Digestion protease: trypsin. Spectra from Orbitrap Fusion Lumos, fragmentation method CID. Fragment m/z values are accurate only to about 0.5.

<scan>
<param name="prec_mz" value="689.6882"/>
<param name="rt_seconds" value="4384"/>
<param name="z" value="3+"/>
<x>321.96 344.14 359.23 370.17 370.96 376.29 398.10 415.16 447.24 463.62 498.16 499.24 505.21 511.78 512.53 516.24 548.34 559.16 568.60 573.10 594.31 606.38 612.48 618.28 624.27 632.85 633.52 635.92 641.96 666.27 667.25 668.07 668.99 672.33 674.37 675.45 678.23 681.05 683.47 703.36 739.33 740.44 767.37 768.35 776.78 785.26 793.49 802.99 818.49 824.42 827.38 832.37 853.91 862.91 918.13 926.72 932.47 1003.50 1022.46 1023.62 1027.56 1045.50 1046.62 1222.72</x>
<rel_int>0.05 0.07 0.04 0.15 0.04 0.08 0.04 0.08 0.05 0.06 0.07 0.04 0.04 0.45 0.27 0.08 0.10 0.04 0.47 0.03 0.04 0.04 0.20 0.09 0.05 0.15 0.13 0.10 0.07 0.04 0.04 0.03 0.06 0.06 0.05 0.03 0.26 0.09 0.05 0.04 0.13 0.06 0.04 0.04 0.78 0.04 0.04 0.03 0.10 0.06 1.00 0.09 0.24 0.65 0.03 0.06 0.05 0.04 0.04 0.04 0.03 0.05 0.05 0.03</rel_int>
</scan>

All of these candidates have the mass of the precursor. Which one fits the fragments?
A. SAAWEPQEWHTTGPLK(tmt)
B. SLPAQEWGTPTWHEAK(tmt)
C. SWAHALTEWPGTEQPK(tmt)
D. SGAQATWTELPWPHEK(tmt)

Option D: SGAQATWTELPWPHEK(tmt).

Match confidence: 99%
Fragment assignments: 376.29: y1 | 505.21: y2 | 739.33: y4 | 370.17: y4^2 | 1022.46: y6 | 511.78: y6^2 | 568.60: y7^2 | 632.85: y8^2 | 683.47: y9^2 | 776.78: y10^2 | 827.38: y11^2 | 862.91: y12^2 | 618.28: y13^3 | 344.14: b4 | 415.16: b5 | 516.24: b6 | 932.47: b9 | 1045.50: b10 | 359.23: y1-NH3 | 398.10: b5-NH3 | 498.16: b6-H2O | 635.92: y14-H2O^3 or y14-NH3^3 | 853.91: y12-NH3^2 or y12-H2O^2 | 740.44: y4 13C